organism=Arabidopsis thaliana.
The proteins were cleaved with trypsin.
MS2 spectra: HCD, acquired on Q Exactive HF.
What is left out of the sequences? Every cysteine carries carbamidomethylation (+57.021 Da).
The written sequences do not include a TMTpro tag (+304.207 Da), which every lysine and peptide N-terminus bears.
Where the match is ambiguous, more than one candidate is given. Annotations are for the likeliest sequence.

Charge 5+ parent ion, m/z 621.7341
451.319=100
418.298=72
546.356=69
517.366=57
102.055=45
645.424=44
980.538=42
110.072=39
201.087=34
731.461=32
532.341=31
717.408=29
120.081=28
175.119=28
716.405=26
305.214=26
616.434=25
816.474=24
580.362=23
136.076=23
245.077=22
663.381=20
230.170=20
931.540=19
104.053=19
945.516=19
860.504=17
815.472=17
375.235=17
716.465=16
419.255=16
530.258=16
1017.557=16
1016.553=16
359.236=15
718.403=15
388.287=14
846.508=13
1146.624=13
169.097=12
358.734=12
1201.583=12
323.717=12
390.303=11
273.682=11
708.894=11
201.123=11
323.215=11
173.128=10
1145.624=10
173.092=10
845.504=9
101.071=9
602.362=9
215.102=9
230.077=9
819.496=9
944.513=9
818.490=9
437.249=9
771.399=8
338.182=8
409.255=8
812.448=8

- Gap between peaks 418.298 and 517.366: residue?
  A difference of 99.068 is observed; it matches valine (V), residue mass 99.068.

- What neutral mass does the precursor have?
  Evaluating 5 × (m/z − 1.00728) gives 3103.634 Da.

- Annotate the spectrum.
  - 451.319: y1
- 580.362: y2
- 812.448: y4
- 980.538: y6
- 708.894: y10++
- 418.298: b1
- 517.366: b2
- 616.434: b3
- 731.461: b4
- 860.504: b5
- 931.540: b6
- 390.303: a1
- 338.182: int. SLH
- 437.249: int. VSLH
- 102.055: imm E
- 104.053: imm M
- 110.072: imm H
- 305.214: intact tag

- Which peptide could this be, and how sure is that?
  {"LVVDEAINDDNSVVSLHPATMEK": "99%"}

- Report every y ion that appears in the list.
  y1, y2, y4, y6 and y10.